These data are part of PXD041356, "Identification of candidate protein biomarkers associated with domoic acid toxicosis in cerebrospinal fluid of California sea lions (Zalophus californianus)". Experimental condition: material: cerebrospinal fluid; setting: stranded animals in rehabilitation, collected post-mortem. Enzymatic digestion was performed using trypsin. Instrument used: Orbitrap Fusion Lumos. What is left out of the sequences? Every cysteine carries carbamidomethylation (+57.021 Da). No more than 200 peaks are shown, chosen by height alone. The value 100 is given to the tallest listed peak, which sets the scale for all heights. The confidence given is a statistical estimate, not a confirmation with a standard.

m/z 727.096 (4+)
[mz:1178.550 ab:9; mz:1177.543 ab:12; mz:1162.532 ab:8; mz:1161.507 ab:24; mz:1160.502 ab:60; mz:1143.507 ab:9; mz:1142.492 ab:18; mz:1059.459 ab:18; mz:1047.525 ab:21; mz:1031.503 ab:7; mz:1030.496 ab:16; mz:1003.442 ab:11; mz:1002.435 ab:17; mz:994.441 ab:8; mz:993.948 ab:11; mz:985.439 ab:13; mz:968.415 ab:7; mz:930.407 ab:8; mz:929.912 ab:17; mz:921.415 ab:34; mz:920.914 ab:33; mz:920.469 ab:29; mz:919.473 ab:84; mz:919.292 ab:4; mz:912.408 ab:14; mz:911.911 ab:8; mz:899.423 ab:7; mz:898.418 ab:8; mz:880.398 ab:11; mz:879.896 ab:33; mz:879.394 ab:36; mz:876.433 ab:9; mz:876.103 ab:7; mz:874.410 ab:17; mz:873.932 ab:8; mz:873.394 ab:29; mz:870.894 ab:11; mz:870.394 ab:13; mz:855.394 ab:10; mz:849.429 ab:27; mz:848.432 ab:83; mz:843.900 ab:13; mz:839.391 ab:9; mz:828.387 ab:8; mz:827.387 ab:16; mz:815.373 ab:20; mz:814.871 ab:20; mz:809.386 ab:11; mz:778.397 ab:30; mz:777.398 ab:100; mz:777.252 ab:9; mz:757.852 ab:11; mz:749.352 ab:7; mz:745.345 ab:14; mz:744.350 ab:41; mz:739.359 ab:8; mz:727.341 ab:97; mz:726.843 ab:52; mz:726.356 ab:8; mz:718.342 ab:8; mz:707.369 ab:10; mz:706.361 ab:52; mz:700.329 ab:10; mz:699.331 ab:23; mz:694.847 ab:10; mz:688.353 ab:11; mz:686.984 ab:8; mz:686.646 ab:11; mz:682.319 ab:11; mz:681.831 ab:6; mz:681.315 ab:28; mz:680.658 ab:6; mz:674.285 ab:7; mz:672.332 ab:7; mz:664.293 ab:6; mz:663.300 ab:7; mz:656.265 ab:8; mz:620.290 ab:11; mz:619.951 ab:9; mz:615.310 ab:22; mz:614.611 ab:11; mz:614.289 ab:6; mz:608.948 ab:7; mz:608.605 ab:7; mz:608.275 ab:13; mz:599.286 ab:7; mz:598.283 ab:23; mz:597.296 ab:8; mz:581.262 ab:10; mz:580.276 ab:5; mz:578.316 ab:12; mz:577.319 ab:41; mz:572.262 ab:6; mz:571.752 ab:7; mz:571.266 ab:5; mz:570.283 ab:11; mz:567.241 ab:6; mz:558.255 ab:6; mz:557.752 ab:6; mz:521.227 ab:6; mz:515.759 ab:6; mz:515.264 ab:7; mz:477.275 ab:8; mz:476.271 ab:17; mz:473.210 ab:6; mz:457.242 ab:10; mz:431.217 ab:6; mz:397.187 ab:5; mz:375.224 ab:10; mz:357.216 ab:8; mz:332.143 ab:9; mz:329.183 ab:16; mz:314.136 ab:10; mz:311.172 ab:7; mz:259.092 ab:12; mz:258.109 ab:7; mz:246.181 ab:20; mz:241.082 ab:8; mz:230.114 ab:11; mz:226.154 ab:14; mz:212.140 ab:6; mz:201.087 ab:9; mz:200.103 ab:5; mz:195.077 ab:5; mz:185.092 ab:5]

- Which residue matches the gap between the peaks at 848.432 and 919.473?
  Difference 71.041, in line with alanine (A) (residue mass 71.037).

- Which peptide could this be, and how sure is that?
  KAEGAGTEEEGTPKENETQAAAETTEVK
Probability correct: 99%

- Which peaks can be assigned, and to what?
    246.181 y2
  375.224 y3
  476.271 y4
  577.319 y5
  706.361 y6
  777.398 y7
  848.432 y8
  919.473 y9
  1047.525 y10
  329.183 b3
  457.242 b5
  615.310 b7
  744.350 b8
  873.394 b9
  1002.435 b10
  1059.459 b11
  1160.502 b12
  757.852 b15++
  814.871 b16++
  879.394 b17++
  929.912 b18++
  993.948 b19++
  686.646 b20+++
  357.216 y3-H2O
  688.353 y6-H2O
  1030.496 y10-NH3
  515.264 y10-H2O++
  311.172 b3-H2O
  185.092 b4-NH3++
  597.296 b7-H2O
  598.283 b7-NH3
  521.227 b11-H2O++
  1142.492 b12-H2O
  571.752 b12-H2O++
  870.394 b17-H2O++
  920.914 b18-H2O++
  985.439 b19-NH3++
  200.103 internal QA
  201.087 internal AE
  226.154 internal PK
  230.114 internal TQ
  241.082 internal EE-H2O
  258.109 internal AEG
  259.092 internal EE
  314.136 internal ETT-H2O
  332.143 internal ETT
  431.217 internal TTEV
  699.331 internal PKENET
  477.275 y4 isotope
  599.286 b7-NH3 isotope
  686.984 b20+++ isotope
  700.329 internal PKENET isotope
  707.369 y6 isotope
  778.397 y7 isotope
  815.373 b16++ isotope
  849.429 y8 isotope
  870.894 b17-H2O++ isotope
  879.896 b17++ isotope
  880.398 b17++ 2nd isotope
  920.469 y9 isotope
  921.415 b18-H2O++ isotope
  930.407 b18++ isotope
  994.441 b19++ isotope
  1003.442 b10 isotope
  1031.503 y10-NH3 isotope
  1161.507 b12 isotope

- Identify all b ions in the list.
  b3, b5, b7, b8, b9, b10, b11, b12, b15, b16, b17, b18, b19 and b20.

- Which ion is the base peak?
  The identity of the m/z 777.398 peak is y7: the last 7 residues (AETTEVK), charge 1+.

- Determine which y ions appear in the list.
  y2, y3, y4, y5, y6, y7, y8, y9 and y10.

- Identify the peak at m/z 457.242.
  You are looking at b5 at m/z 457.242, which corresponds to the first 5 residues (KAEGA), charge 1+.